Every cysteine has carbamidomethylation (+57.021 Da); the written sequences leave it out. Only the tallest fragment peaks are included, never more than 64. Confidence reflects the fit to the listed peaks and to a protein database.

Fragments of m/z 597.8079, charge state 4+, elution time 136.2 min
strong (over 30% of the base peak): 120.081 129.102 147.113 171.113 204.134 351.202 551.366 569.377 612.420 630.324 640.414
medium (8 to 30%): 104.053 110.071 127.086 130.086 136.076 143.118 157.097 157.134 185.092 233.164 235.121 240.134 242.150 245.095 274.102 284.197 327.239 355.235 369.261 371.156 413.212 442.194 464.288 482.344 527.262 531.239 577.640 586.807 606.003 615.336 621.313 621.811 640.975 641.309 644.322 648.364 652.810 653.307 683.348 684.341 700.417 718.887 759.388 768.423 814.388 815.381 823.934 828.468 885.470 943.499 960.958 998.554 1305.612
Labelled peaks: y1 +K (147.113), y2 +G (204.134), y3 +F (351.202), y4 +L (464.288), y6 +HV (700.417), y7 +Q (828.468), y8 +D (943.499), y10²⁺ +TQ (586.807), y11²⁺ +S (630.324), y17²⁺ (960.958), y17³⁺ (640.975), b2 +LG (171.113), b3 +L (284.197), b4 +A (355.235), b10 (998.554), y1-H2O (129.102), y1-NH3 (130.086), y11-H2O²⁺ (621.313), y11-NH3²⁺ (621.811), a2 (143.118), a4 (327.239), internal GLA (242.150), internal SDA (274.102), imm M (104.053), imm H (110.071), imm F (120.081), y17³⁺+i (641.309)
Top candidate: LGLAIKESDAMSTQDQHVLFGK
Estimated confidence: 0.90
Elemental formula: C104H170N28O34S | Theoretical neutral mass: 2387.2155 Da | Precursor error: -5.4 ppm | Cleavages seen: 14 of 21 | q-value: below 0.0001 | Source protein: A-kinase anchor protein 9 (AKAP9, Q99996) | Species: Homo sapiens | Precursor neutral mass: 2387.202 Da | Stretches of unproven order: L1-G2, K6-A10, T13-Q14, H17-V18

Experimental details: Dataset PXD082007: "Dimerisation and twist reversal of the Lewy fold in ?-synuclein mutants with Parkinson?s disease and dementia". The sample originates from Homo sapiens. Cleaved with trypsin. Fragmentation: HCD.